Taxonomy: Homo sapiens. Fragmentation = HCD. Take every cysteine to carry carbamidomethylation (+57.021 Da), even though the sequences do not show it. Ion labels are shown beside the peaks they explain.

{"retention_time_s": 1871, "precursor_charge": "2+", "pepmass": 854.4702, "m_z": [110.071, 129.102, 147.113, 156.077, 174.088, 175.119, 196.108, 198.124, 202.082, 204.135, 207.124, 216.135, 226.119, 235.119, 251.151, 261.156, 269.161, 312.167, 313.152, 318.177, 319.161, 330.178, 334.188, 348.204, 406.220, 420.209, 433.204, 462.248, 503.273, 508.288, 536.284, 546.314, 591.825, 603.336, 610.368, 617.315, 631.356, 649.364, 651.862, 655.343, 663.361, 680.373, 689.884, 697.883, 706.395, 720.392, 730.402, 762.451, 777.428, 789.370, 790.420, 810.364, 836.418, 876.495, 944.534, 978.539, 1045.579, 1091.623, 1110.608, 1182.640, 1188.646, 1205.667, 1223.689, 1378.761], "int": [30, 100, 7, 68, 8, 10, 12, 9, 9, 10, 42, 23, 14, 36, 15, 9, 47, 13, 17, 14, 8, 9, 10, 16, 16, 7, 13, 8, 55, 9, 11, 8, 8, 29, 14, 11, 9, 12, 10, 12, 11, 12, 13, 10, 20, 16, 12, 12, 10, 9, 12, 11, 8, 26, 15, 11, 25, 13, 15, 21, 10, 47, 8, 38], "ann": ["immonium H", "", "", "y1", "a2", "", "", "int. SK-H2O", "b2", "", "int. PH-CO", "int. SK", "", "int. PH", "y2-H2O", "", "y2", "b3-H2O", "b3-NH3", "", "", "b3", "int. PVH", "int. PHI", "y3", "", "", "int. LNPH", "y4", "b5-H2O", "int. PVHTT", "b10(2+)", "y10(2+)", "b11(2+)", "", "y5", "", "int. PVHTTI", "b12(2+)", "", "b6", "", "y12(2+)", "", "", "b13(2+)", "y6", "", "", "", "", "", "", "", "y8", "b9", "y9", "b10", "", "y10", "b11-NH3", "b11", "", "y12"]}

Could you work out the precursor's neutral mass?
1706.926 Da. Working: subtract the proton mass 1.00728 from the m/z, then multiply by 2.

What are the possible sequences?
NSKPVHTTILNPHIH (confidence 0.99)

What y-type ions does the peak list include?
y1, y2, y3, y4, y5, y6, y8, y9, y10 and y12.

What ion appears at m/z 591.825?
At m/z 591.825: y10(2+), corresponding to the last 10 residues (HTTILNPHIH), charge 2+.

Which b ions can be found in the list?
b2, b3, b6, b9, b10, b11, b12 and b13.

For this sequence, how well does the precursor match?
The deviation from the calculated m/z of 854.4681 is +2.5 ppm.